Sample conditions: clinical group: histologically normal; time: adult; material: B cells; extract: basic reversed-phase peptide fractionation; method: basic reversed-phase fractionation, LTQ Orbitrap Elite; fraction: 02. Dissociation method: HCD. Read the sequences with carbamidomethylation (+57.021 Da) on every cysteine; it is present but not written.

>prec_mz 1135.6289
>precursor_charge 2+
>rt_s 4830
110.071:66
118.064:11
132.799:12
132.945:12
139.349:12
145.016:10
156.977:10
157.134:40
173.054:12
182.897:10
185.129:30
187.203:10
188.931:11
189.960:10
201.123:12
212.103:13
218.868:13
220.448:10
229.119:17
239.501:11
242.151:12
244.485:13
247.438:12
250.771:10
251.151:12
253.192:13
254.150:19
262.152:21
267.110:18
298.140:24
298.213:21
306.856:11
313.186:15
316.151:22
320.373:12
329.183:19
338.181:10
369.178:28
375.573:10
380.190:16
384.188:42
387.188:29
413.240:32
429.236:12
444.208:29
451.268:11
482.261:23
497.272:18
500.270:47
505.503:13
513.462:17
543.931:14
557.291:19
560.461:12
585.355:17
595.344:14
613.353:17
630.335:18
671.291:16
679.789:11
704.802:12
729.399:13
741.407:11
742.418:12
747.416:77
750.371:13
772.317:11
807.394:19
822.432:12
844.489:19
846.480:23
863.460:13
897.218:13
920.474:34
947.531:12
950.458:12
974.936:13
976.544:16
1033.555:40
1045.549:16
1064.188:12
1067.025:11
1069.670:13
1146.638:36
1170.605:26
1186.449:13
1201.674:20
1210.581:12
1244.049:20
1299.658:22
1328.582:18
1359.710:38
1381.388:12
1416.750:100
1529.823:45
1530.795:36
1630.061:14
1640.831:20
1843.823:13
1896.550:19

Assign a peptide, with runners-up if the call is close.
#1 ALLDSLQLGPDSLTVHLIHEV, near certain

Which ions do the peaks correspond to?
384.188 is y3, 497.272 is y4, 747.416 is y6, 846.480 is y7, 947.531 is y8, 1416.750 is y13, 1529.823 is y14, 185.129 is b2, 298.213 is b3, 413.240 is b4, 500.270 is b5, 613.353 is b6, 741.407 is b7, 229.119 is y2-18, 729.399 is y6-18, 482.261 is b5-18, 595.344 is b6-18, 822.432 is b16-17(2+), 157.134 is a2, 298.140 is internal-LDS-18, 316.151 is internal-LDS, 329.183 is internal-SLQ, 338.181 is internal-TVH, 380.190 is internal-IHE, 429.236 is internal-LLDS, 444.208 is internal-DSLQ, 451.268 is internal-LTVH, 110.071 is Imm-H